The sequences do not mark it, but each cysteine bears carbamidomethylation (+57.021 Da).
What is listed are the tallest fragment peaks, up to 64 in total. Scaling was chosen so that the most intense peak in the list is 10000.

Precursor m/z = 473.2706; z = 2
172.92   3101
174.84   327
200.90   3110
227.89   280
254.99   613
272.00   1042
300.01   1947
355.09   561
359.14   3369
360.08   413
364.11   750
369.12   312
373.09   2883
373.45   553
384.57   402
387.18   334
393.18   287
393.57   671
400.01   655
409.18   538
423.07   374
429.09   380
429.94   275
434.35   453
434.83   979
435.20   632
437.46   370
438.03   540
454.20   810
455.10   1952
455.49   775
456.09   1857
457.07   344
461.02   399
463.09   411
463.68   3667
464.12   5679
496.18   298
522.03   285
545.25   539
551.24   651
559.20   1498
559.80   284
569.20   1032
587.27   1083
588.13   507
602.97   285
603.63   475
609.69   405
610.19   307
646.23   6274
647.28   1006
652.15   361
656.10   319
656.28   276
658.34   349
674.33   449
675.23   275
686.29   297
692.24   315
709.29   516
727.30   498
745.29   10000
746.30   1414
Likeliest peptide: SIVSSLSPR
Probability correct: 0.50
Alternative assignments: SIVSSISPR (confidence 0.50)
Observed mass: 944.527 Da
Peak labels, assuming the first: 172.92 -> a2, 200.90 -> b2, 254.99 -> y2-17, 272.00 -> y2 or a3, 300.01 -> b3, 359.14 -> y3, 360.08 -> y3+i, 369.12 -> b4-18, 373.09 -> y7^2, 387.18 -> b4, 454.20 -> y4-18, 455.10 -> y4-17, 464.12 -> p-18^2, 559.20 -> y5, 569.20 -> b6-18, 587.27 -> b6, 588.13 -> b6+i, 646.23 -> y6, 647.28 -> y6+i, 656.28 -> b7-18, 674.33 -> b7, 727.30 -> y7-18, 745.29 -> y7, 746.30 -> y7+i

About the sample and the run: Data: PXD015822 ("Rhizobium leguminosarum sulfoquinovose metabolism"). Species of origin: Rhizobium cf. leguminosarum. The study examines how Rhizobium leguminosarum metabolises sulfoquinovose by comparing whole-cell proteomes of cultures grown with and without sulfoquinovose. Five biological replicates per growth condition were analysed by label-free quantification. Conditions of this sample: material: whole cell lysate; treatment: sulfoquinovose. Protein cleavage by trypsin. Instrument and fragmentation method: LTQ Orbitrap Elite, CID. Low-resolution MS/MS; allow 0.5 m/z on fragment masses.